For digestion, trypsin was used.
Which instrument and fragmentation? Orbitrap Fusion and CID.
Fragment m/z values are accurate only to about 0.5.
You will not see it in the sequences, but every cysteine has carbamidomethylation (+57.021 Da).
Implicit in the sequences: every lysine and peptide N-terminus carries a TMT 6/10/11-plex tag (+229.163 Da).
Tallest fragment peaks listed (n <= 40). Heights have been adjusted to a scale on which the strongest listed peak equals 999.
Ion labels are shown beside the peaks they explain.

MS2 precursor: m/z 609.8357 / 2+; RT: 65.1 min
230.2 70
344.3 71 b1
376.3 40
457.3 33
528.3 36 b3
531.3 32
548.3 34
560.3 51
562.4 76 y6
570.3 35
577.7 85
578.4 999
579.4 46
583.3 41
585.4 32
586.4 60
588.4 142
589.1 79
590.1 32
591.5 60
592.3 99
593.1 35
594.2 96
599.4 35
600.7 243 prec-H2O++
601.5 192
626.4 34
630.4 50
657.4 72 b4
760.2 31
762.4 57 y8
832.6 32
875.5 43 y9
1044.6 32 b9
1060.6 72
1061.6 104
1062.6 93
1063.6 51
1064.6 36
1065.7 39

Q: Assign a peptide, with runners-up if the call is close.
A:
  NLAESSGVGR: 0.99

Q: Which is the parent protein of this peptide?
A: MICAL-like protein 2 (MICALL2, Q8IY33), residues 538 to 547.